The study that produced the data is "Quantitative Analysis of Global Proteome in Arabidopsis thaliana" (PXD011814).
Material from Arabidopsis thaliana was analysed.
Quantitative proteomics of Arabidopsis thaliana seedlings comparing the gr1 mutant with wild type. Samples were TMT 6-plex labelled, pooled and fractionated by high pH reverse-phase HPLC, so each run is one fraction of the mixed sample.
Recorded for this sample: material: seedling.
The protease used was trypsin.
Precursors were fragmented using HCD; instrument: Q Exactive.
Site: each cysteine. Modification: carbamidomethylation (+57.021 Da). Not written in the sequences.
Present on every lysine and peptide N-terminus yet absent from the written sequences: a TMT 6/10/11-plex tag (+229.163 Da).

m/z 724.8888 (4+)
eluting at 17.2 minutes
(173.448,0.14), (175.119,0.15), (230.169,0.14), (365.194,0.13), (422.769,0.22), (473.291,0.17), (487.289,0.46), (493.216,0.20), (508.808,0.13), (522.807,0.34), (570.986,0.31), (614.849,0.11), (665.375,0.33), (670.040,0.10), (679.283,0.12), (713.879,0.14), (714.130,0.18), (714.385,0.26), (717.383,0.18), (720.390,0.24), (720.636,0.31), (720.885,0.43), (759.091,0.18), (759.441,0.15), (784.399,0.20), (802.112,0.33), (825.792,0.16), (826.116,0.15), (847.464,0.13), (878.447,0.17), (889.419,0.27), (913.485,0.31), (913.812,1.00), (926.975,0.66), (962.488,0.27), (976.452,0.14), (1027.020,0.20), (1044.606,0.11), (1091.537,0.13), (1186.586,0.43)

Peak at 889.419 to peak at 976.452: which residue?
The gap equals 87.033 and corresponds to serine (S), which has a residue mass of 87.032.

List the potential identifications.
KQEEAPSTPQRPLSPLGEACSR
Probability correct: 0.99

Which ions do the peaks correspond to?
| m/z | ion |
|---|---|
| 175.119 | y1 |
| 230.169 | tag ion |
| 422.769 | b3 2+ |
| 487.289 | b4 2+ |
| 493.216 | y4 |
| 522.807 | b5 2+ |
| 570.986 | b11 3+ |
| 614.849 | b7 2+ |
| 665.375 | b8 2+ |
| 670.040 | b14 3+ |
| 679.283 | y6 |
| 720.390 | parent-H2O 4+ |
| 720.636 | parent-NH3 4+ |
| 720.885 | parent-NH3 4+ iso1 |
| 759.091 | b17 3+ |
| 784.399 | y14 2+ |
| 802.112 | b18 3+ |
| 825.792 | b19 3+ |
| 847.464 | b11-NH3 2+ |
| 878.447 | y16 2+ |
| 889.419 | y8 |
| 926.975 | y17 2+ |
| 962.488 | y18 2+ |
| 976.452 | y9 |
| 1027.020 | y19 2+ |
| 1044.606 | b5 |
| 1091.537 | y20 2+ |
| 1186.586 | y11 |

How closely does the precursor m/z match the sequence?
Computed m/z 724.8892, giving -0.6 ppm error.

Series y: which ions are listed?
y1, y4, y6, y8, y9, y11, y14, y16, y17, y18, y19 and y20.